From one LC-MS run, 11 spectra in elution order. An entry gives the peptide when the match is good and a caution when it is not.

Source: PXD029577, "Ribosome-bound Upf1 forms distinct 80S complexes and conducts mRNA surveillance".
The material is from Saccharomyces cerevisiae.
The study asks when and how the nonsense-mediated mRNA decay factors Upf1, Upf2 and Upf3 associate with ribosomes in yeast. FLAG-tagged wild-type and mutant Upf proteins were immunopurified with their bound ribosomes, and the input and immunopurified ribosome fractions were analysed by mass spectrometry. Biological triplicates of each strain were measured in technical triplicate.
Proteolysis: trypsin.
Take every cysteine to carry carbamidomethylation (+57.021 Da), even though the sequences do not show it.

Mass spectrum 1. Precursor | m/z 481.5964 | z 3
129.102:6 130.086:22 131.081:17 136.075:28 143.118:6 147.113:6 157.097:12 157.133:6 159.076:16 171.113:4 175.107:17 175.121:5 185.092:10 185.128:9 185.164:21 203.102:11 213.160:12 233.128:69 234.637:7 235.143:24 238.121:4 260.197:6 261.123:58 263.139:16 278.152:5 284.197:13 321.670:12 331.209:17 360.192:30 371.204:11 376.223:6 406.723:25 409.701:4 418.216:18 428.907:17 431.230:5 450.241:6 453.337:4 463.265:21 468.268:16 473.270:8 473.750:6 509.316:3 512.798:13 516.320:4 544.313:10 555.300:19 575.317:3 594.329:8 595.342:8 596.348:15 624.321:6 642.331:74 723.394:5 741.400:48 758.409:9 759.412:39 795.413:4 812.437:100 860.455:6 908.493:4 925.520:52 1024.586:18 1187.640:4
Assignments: GV-CO internal 129.102, a2 131.081, imm. Y 136.075, AV-CO internal 143.118, GV internal 157.097, IA-CO internal 157.133, b2 159.076, AV internal 171.113, y1 175.121, SP internal 185.092, IA internal 185.128, VI-CO internal 185.164, VI internal 213.160, PY-CO internal 233.128, y4++ 234.637, YV-CO internal 235.143, b3-H2O 238.121, PY internal 261.123, YV internal 263.139, y5++ 278.152, VIA internal 284.197, y6++ 321.670, y3 331.209, PYV internal 360.192, y7++ 371.204, YVI internal 376.223, y8++ 406.723, y12+++ 428.907, y9++ 463.265, y4 468.268, y10++ 512.798, PYVIA internal 544.313, y5 555.300, y11++ 594.329, y6-H2O 624.321, y6 642.331, y7-H2O 723.394, y7 741.400, y8-NH3 795.413, y8 812.437, y9-NH3 908.493, y9 925.520, y10 1024.586
ID: ASPYVIAVSSHGVR
Confidence: 99%
Runners-up: none found

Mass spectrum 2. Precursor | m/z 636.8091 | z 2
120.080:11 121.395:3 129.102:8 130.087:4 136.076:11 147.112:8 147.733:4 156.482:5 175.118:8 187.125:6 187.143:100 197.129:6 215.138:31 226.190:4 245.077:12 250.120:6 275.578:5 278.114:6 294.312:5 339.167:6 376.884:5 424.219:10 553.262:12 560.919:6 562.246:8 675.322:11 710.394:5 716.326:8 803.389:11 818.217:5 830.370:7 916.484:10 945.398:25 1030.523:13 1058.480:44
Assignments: y1-H2O 129.102, y1-NH3 130.087, imm. Y 136.076, y1 147.112, a2 187.143, b2-H2O 197.129, b2 215.138, NY-CO internal 250.120, NY internal 278.114, y3 424.219, y4 553.262, y5 716.326, y6 830.370, y7 945.398, y8 1058.480
ID: TILDNYENYK
Confidence: 99%
Runners-up: none found

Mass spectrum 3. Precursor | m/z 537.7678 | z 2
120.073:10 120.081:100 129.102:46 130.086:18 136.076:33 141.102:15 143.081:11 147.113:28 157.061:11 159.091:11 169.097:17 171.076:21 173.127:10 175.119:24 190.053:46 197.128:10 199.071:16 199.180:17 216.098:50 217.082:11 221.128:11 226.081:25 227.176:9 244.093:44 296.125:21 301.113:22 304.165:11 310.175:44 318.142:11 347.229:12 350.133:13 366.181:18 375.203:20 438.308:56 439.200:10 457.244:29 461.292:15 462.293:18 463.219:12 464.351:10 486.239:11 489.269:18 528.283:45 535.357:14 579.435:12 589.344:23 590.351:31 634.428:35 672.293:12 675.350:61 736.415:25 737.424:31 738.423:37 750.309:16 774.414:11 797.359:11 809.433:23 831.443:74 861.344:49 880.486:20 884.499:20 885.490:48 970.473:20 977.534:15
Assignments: imm. F 120.081, y1-H2O 129.102, y1-NH3 130.086, imm. Y 136.076, y1 147.113, a2 216.098, b2-H2O 226.081, b2 244.093, b3 301.113, GVF internal 304.165, y2 310.175, FAF internal 366.181, GVFA internal 375.203, y3 457.244, y4 528.283, y5 675.350, y6 774.414, y7 831.443
ID: NEGVFAFYK
Confidence: 99%
Runners-up: none found

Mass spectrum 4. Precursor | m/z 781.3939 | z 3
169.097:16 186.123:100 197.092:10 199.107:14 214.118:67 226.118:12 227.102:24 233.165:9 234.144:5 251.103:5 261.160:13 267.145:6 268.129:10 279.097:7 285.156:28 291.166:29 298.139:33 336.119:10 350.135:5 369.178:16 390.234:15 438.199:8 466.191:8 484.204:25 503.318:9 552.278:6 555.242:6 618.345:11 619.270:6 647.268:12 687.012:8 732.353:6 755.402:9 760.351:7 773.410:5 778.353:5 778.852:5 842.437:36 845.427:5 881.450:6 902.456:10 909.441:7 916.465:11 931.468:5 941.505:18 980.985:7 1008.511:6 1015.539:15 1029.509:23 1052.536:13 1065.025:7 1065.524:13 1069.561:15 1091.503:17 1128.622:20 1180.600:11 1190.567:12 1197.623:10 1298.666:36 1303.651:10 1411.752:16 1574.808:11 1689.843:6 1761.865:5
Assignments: AP internal 169.097, a2 186.123, b2-NH3 197.092, PE-CO internal 199.107, b2 214.118, PE internal 227.102, y2 234.144, DY-CO internal 251.103, b3-H2O 267.145, b3-NH3 268.129, DY internal 279.097, b3 285.156, y3 291.166, APE internal 298.139, ADY internal 350.135, APEA internal 369.178, y4 390.234, PEAAD internal 484.204, y5 503.318, y6 618.345, PEAADY internal 647.268, y7 755.402, y8 842.437, y15++ 845.427, y17++ 916.465, y9 941.505, y18++ 980.985, y19++ 1029.509, y10-NH3 1052.536, y20++ 1065.025, y20++ M+1 1065.524, y10 1069.561, y11-NH3 1180.600, y11 1197.623, y12 1298.666, y13 1411.752, y14 1574.808, y15 1689.843
ID: NVAPEAADYLTQQVSHDLVGSK
Confidence: 99%
Runners-up: none found

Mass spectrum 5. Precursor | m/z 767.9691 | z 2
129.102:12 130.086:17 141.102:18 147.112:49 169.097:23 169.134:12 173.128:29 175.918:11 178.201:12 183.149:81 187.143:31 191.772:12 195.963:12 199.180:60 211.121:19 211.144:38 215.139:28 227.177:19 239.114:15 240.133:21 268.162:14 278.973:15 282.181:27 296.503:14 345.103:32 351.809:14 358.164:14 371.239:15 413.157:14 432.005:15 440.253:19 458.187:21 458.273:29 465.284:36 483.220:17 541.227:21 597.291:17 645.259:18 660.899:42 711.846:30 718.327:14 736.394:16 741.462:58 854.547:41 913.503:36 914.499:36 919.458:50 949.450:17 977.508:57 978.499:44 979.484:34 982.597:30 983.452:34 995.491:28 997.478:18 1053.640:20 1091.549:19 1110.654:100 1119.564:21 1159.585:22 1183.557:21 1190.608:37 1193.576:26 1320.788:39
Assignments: a2 187.143, b2 215.139, y3 371.239, y4 458.273, y13++ 660.899, y7 741.462, y8 854.547, y9 982.597, y10 1053.640, y11 1110.654, y13 1320.788
ID: LTPIGAQLGIISPVR
Confidence: 99%
Runners-up: none found

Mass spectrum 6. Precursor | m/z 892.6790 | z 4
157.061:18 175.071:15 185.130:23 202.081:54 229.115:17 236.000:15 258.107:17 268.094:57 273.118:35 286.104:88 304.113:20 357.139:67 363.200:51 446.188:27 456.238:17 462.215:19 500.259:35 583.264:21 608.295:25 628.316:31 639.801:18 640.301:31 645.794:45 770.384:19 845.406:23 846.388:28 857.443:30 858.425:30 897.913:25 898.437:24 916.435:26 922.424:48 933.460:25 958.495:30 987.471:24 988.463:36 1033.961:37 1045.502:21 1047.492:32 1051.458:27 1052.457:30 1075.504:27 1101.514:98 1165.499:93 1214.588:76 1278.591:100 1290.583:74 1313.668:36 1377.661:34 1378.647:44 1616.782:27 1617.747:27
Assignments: a2 175.071, AL internal 185.130, NS internal 202.081, NSA internal 273.118, b3-H2O 286.104, b3 304.113, b4-H2O 357.139, y3 363.200, b5 446.188, y4 500.259, y9++ 583.264, y5 628.316, y10++ 639.801, b13++ 645.794, y7-CH4SO 858.425, y7 922.424, y8-CH4SO 987.471, b21++ 1045.502, b11 1047.492, y8 1051.458, y8 M+1 1052.457, y9-CH4SO 1101.514, y9 1165.499, y10-CH4SO 1214.588, y10 1278.591, b13 1290.583, y11-CH4SO 1313.668, y11 1377.661, b16 1616.782
ID: DSTAATSGDKLNELVNSALDSTVINEFM[Oxidation]QHSTR
Confidence: 90%
Runners-up: none found

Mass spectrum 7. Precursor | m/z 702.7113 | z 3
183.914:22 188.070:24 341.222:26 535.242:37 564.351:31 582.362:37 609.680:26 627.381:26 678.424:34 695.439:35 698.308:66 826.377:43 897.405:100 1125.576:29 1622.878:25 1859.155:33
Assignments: y5 535.242, b5-H2O 564.351, b5 582.362, b6-NH3 678.424, b6 695.439, y6 698.308, y7 826.377, y8 897.405
ID: QLLLNILNSSIAQYSGSER
Confidence: 90%
Runners-up: none found

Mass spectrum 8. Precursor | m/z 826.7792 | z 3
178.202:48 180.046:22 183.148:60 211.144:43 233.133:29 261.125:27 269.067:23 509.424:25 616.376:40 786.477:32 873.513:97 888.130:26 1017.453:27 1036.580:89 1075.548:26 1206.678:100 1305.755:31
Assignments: a2 233.133, b2 261.125, y6 616.376, y8 786.477, y9 873.513, y10 1036.580, y12 1206.678, y13 1305.755
ID: M[Oxidation]LESILANEGVVGLYSGLSAAVLR
Confidence: 90%
Runners-up: none found

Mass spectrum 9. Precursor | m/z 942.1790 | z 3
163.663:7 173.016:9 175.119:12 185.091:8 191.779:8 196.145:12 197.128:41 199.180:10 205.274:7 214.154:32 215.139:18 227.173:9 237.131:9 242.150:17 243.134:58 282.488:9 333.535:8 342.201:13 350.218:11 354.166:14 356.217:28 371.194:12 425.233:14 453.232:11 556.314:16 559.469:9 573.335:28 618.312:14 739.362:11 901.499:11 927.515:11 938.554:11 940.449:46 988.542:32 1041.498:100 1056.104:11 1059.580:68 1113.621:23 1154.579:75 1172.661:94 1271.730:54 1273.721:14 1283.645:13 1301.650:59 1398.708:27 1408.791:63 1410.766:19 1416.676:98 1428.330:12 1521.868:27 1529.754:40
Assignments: y1 175.119, a2 214.154, b2 242.150, LHV internal 350.218, b3-NH3 354.166, b3 371.194, y5-NH3 556.314, y5 573.335, y9 988.542, y10 1059.580, y11 1172.661, y12 1271.730, y13 1408.791, y14 1521.868
ID: QLETQDGFGLTLLHVIASTNLPLSTR
Confidence: 90%
Runners-up: none found
Probable co-eluting peptide: LELLDFLTSNLSNYSR, charge 2, m/z 942.99; its peaks: b2 243.134, b3 356.217, y8 940.449, y9 1041.498, y10 1154.579, y11 1301.650, y12 1416.676, y13 1529.754

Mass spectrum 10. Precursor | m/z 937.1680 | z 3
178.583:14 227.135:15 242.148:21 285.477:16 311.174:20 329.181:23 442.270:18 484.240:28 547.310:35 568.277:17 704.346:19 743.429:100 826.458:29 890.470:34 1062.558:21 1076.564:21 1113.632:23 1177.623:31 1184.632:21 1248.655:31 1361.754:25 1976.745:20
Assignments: b3-H2O 311.174, b3 329.181, b4 442.270, PVTAD internal 484.240, y5 547.310, y7 743.429, y8 890.470, y10 1076.564, y11 1177.623, y21++ 1184.632, y12 1248.655, y13 1361.754
ID: QTVLFFQNTLQQIATSVM[Oxidation]PVTADLK
Confidence: 90%
Runners-up: none found

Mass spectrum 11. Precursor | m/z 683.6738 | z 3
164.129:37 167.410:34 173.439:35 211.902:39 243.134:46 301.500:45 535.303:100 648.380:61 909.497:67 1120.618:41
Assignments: IE internal 243.134, y5 535.303, y6 648.380, y8 909.497
ID: DTEFIELYENFLSTTVK
Confidence: 60%
Runners-up: none found